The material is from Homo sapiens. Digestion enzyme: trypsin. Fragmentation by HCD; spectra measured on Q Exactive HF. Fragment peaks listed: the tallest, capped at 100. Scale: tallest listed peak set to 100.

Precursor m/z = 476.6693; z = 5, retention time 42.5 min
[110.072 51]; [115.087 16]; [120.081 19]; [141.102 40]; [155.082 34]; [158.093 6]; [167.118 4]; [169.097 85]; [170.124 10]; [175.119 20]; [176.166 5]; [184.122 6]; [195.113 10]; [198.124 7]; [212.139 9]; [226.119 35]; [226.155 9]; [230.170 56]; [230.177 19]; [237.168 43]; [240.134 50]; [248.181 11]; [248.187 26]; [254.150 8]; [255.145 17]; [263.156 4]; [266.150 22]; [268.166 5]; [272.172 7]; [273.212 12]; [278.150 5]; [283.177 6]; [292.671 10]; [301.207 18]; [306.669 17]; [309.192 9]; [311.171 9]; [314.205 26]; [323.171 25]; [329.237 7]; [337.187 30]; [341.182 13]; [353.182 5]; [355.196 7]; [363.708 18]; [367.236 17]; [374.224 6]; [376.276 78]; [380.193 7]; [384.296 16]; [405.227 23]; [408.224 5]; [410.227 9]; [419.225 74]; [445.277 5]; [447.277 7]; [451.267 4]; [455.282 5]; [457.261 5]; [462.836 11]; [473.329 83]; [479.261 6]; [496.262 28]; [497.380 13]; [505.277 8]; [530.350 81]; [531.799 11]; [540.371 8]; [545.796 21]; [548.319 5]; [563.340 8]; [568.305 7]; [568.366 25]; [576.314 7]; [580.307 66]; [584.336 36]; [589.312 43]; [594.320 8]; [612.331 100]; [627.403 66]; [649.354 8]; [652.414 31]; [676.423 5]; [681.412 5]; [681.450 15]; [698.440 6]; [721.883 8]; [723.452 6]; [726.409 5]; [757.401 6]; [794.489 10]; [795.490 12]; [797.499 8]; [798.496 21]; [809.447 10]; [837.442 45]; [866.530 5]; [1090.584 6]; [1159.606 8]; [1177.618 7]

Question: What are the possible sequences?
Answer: [+229.1629]-GSTHPQPGVSPPAAPAAPGPK[+229.1629]
Confidence: secure

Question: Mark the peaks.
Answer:
376.276: y1
473.329: y2
237.168: y2^2
530.350: y3
627.403: y4
314.205: y4^2
698.440: y5
866.530: y7
374.224: b2
612.331: b4
306.669: b4^2
355.196: b5^2
837.442: b6
419.225: b6^2
496.262: b8^2
1090.584: b9
545.796: b9^2
1177.618: b10
589.312: b10^2
721.883: b13^2
757.401: b14^2
681.412: y5-NH3
457.261: b3-H2O
594.320: b4-H2O
1159.606: b10-H2O
580.307: b10-H2O^2
447.277: a3
584.336: a4
809.447: a6
141.102: internal PA-CO
155.082: internal PG
167.118: internal PP-CO
169.097: internal PA
195.113: internal PP
198.124: internal PQ-CO
226.119: internal PQ
240.134: internal PAA
254.150: internal PGV
266.150: internal PPA
311.171: internal AAPA
323.171: internal PQP
337.187: internal PPAA
341.182: internal PGVS
353.182: internal SPPA
380.193: internal PQPG
408.224: internal PAAPA
479.261: internal PQPGV
505.277: internal PPAAPA
110.072: imm(H)
230.170: tag ion

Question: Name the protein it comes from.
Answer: Glutaminase kidney isoform, mitochondrial (GLS, O94925), residues 86 to 106.